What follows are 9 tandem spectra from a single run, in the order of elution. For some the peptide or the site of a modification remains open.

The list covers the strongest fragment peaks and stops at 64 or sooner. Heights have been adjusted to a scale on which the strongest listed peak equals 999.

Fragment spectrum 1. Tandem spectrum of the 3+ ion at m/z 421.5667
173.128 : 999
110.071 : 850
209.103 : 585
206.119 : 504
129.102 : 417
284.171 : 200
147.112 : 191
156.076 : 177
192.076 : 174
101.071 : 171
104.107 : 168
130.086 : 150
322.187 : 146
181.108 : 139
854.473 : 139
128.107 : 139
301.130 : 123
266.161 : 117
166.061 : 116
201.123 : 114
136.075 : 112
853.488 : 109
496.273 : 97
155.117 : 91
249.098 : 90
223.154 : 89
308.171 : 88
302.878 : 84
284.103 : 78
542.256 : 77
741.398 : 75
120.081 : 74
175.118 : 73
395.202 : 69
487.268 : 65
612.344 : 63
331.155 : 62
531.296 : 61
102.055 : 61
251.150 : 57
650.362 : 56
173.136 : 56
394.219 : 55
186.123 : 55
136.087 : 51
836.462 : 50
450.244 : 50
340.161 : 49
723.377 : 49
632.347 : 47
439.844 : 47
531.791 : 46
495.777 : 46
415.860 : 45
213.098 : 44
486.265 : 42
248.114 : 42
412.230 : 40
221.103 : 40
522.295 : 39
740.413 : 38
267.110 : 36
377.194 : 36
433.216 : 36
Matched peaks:
- 147.112: y1 +K
- 284.171: y2 +H
- 412.230: y3 +Q
- 612.344: y5 +TV
- 741.398: y6 +Q(deam)
- 854.473: y7 +I
- 496.273: y8^2 +H
- 531.791: y9^2 +A
- 201.123: b2 +TV
- 522.295: b5 +AHI
- 129.102: y1-H2O
- 130.086: y1-NH3
- 266.161: y2-H2O
- 394.219: y3-H2O
- 395.202: y3-NH3
- 723.377: y6-H2O
- 836.462: y7-H2O
- 487.268: y8-H2O^2
- 173.128: a2
- 308.171: internal-VAH
- 322.187: internal-AHI
- 101.071: imm. Q
- 110.071: imm. H
Sequence: TVAHIQ(deam)TVQHK (85%); TVAHIQTVQHK via the M+1 peak (15%)
Modifications: deamidation on Q6 | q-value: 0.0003 | Order taken from the database: T1-V2, T7-V8

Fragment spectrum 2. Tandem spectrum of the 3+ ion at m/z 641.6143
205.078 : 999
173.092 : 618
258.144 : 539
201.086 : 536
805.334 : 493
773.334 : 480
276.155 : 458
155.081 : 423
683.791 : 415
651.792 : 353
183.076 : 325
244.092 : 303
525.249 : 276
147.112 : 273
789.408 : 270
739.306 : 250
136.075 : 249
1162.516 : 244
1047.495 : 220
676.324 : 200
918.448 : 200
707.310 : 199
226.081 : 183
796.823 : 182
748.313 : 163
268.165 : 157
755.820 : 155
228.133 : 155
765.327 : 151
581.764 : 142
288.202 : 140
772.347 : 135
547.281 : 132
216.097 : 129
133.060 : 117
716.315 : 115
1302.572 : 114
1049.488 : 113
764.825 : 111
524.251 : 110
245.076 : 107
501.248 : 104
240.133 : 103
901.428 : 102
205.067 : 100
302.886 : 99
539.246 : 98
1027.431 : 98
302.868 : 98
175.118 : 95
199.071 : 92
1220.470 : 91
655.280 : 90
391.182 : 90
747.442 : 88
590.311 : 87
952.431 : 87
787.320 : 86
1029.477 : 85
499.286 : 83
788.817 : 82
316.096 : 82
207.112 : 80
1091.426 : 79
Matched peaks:
- 147.112: y1 +K
- 276.155: y2 +E
- 391.182: y3 +D
- 547.281: y4 +R
- 676.324: y5 +E
- 789.408: y6 +L
- 918.448: y7 +E
- 1047.495: y8 +E
- 524.251: y8^2
- 1162.516: y9 +D
- 581.764: y9^2
- 655.280: y10^2 +M(ox)
- 683.791: y11^2 +G
- 748.313: y12^2 +Q(deam)
- 805.334: y13^2 +N
- 201.086: b2 +EA
- 258.144: y2-H2O
- 901.428: y7-NH3
- 1029.477: y8-H2O
- 1302.572: y11-CH4SO
- 651.792: y11-CH4SO^2
- 716.315: y12-CH4SO^2
- 739.306: y12-H2O^2
- 773.334: y13-CH4SO^2
- 796.823: y13-NH3^2
- 183.076: b2-H2O
- 539.246: b5-H2O
- 173.092: a2
- 216.097: internal-NQ(deam)-CO
- 228.133: internal-IN
- 244.092: internal-NQ(deam)
- 245.076: internal-DE
Sequence: EAINQ(deam)GM(ox)DEELERDEK (95%)
Modifications: deamidation on Q5 and oxidation on M7 | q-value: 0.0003 | Order taken from the database: E1-A2

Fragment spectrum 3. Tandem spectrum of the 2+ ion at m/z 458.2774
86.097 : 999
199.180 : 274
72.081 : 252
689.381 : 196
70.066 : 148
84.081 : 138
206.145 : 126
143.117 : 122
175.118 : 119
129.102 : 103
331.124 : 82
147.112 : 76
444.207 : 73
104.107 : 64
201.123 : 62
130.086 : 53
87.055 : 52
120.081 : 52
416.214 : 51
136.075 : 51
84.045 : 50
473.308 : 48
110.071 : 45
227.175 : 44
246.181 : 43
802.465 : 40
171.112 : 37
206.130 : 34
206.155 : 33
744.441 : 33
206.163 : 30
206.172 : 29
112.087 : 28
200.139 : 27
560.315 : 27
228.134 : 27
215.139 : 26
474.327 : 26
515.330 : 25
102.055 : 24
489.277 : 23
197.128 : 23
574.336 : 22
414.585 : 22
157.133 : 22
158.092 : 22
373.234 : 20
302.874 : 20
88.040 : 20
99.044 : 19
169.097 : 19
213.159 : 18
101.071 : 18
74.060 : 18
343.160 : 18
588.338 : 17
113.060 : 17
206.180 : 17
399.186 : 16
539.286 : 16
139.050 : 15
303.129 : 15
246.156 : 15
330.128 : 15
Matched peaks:
- 147.112: y1 +K
- 246.181: y2 +V
- 473.308: y4 +NI
- 588.338: y5 +D
- 689.381: y6 +T
- 802.465: y7 +L
- 227.175: b2 +LL
- 129.102: y1-H2O
- 130.086: y1-NH3
- 539.286: b5-H2O
- 199.180: a2
- 197.128: internal-LT-H2O
- 200.139: internal-NI-CO
- 213.159: internal-IV
- 215.139: internal-LT
- 228.134: internal-NI
- 331.124: internal-TDN
- 343.160: internal-DNI
- 444.207: internal-LTDN
- 72.081: imm. V
- 74.060: imm. T
- 84.081: imm. K-NH3
- 86.097: imm. L/I
- 87.055: imm. N
- 88.040: imm. D
Sequence: LLTDNIVK (99%)
Modifications: none | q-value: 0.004 | Cleavage: one end was not made by the enzyme | Order taken from the database: N5-I6

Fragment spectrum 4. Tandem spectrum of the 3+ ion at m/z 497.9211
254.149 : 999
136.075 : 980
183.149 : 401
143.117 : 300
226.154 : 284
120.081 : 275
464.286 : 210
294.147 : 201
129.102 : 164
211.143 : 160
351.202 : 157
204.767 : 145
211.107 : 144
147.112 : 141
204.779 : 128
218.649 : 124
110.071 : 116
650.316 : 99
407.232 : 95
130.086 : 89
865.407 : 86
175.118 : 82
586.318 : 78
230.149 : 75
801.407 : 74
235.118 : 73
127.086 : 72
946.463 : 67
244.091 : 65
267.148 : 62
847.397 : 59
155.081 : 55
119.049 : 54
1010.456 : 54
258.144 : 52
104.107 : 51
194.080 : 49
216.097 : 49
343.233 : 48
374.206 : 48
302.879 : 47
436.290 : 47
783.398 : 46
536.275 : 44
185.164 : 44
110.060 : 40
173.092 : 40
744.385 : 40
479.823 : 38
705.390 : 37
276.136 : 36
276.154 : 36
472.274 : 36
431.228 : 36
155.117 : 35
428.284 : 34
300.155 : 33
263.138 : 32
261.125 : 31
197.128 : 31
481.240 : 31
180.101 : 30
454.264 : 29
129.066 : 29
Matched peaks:
- 147.112: y1 +K
- 294.147: y2 +M(ox)
- 407.232: y3 +I
- 536.275: y4 +E
- 650.316: y5 +N
- 865.407: y8 +GGT
- 254.149: b2 +(+26)-VQ
- 351.202: b3 +P
- 464.286: b4 +I
- 129.102: y1-H2O
- 130.086: y1-NH3
- 230.149: y2-CH4SO
- 276.136: y2-H2O
- 343.233: y3-CH4SO
- 472.274: y4-CH4SO
- 586.318: y5-CH4SO
- 744.385: y7-CH4SO
- 801.407: y8-CH4SO
- 847.397: y8-H2O
- 1010.456: y9-H2O
- 226.154: a2
- 436.290: a4
- 183.149: internal-PI-CO
- 211.143: internal-PI
- 216.097: internal-TN
- 244.091: internal-NE
- 261.125: internal-IM(ox)
- 374.206: internal-PIY
- 431.228: internal-PIYG
- 136.075: imm. Y
Sequence: (+26)-VQPIYGGTNEIM(ox)K (90%)
Modifications: an acetaldehyde adduct on the N-terminus and oxidation on M12 | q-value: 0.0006 | Order taken from the database: V1-Q2, G6-T8

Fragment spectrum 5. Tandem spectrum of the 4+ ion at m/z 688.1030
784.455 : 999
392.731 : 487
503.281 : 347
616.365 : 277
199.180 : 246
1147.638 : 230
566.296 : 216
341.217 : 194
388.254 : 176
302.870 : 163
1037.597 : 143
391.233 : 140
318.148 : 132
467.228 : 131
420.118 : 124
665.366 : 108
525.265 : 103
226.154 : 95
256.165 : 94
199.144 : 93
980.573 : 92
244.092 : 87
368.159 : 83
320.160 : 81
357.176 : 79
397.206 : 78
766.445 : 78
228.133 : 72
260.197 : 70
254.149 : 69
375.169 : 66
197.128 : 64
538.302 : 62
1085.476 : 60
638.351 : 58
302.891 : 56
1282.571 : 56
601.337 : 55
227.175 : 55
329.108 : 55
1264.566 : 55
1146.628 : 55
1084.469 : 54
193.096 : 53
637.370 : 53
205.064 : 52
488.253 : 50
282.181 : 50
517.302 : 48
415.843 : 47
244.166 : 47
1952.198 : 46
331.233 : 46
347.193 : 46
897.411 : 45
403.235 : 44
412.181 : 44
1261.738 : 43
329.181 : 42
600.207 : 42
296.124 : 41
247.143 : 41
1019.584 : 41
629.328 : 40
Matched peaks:
- 260.197: y2 +LK
- 331.233: y3 +A
- 388.254: y4 +G
- 503.281: y5 +N(deam)
- 616.365: y6 +I
- 784.455: y8 +PA
- 392.731: y8^2
- 980.573: y10 +PV
- 1037.597: y11 +G
- 199.144: b2 +VV
- 256.165: b3 +G
- 566.296: b5 +YF
- 665.366: b6 +V
- 1084.469: b10
- 1282.571: b12 +PT
- 1264.566: b12-H2O
- 538.302: a5
- 637.370: a6
- 197.128: internal-PV
- 205.064: internal-M(ox)G
- 228.133: internal-GIG
- 244.092: internal-N(deam)GA
- 247.143: internal-FV
- 254.149: internal-GPV
- 282.181: internal-PAI
- 318.148: internal-IM(ox)G
- 320.160: internal-VGY
- 357.176: internal-AIN(deam)G
- 368.159: internal-GYF
- 375.169: internal-M(ox)GIG
- 397.206: internal-PAIN(deam)
- 420.118: internal-SGC(cam)D
- 467.228: internal-VGYF
- 525.265: internal-PAIN(deam)GA
- 629.328: internal-PTIM(ox)GI
- 1085.476: b10 13C
Sequence: VVGYFVSGC(cam)DPTIM(ox)GIGPVPAIN(deam)GALK (98%)
Modifications: carbamidomethylation on C9, oxidation on M14 and deamidation on N23 | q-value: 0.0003 | Order taken from the database: Y4-F5, S7-D10, P11-T12, I13-I16, P18-V19, P20-A21, L26-K27

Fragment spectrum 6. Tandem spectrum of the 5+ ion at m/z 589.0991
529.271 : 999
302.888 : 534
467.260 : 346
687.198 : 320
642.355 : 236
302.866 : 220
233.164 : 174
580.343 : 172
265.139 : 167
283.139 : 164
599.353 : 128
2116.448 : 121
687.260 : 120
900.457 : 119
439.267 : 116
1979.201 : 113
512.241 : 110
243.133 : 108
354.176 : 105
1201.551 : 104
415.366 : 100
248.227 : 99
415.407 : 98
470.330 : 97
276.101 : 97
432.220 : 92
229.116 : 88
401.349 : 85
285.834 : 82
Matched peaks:
- 432.220: y3 +QER
- 529.271: y4 +P
- 265.139: y4^2
- 642.355: y5 +L
- 467.260: b5
- 580.343: b6 +L
- 512.241: y4-NH3
- 439.267: a5
- 243.133: internal-EL
- 276.101: internal-M(ox)Q
- 283.139: internal-PAN
- 354.176: internal-PANA
Sequence: LPANALLGEENKGFYYLM(ox)QELPQER via the M+2 peak (60%)

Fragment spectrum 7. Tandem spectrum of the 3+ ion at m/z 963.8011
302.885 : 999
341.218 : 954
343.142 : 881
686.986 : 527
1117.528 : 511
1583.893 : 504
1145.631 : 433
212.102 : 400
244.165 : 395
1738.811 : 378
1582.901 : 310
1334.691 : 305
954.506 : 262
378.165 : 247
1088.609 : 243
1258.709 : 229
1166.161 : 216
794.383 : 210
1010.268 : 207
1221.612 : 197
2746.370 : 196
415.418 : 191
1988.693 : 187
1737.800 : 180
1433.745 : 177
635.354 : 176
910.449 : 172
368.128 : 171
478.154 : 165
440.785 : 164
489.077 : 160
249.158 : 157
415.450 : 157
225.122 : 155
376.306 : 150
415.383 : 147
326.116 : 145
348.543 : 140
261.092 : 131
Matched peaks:
- 794.383: y6
- 1117.528: y9 +PPE
- 1737.800: y14
- 378.165: b3 +VDY
- 1738.811: y14 13C
Sequence: VDYILSVM(ox)NVPNFDFPPEFYEHAK via the M+2 peak (55%)

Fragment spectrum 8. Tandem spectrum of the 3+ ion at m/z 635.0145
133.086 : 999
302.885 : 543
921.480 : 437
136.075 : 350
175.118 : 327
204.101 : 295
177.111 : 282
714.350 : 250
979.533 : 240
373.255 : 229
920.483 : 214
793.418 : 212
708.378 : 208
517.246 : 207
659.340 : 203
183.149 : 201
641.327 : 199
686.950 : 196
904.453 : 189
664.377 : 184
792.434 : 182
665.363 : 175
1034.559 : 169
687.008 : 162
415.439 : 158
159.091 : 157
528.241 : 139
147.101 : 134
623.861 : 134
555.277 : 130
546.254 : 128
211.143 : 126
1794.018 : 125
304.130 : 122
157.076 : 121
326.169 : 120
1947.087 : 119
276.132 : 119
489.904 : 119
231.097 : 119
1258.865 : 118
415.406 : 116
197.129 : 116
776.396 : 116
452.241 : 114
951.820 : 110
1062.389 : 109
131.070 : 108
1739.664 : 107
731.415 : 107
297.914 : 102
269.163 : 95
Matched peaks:
- 175.118: y1 +R
- 373.255: y3 +VV
- 665.363: y5 +YE
- 793.418: y6 +Q
- 921.480: y7 +Q
- 1034.559: y8 +I
- 304.130: b2 +W(ox)T
- 546.254: b4 +EL
- 659.340: b5 +L
- 776.396: y6-NH3
- 904.453: y7-NH3
- 452.241: y7-H2O^2
- 528.241: b4-H2O
- 641.327: b5-H2O
- 276.132: a2
- 136.075: imm. Y
- 159.091: imm. W
Sequence: W(ox)TELLPLIQQYEVVR (75%)

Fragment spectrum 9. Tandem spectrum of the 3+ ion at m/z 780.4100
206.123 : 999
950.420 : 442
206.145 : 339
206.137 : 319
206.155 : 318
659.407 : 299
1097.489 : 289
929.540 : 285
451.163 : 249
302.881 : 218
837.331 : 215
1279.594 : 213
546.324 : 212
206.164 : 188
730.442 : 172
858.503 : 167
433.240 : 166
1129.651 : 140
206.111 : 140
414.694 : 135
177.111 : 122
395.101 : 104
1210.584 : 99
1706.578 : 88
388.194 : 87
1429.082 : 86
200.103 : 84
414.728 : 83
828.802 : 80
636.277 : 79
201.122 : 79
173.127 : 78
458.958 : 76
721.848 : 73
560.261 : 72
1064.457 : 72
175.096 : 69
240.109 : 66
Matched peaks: none
Sequence: no reliable match

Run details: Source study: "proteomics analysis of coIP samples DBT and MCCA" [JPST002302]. The analysed material came from Mus musculus. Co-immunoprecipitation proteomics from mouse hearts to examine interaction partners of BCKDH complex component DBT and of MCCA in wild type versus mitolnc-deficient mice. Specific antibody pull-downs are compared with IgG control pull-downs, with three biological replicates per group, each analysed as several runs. Conditions of this sample: treatment: anti-MCCA antibody pull-down. Digestion: trypsin. Measured on Q Exactive (HCD).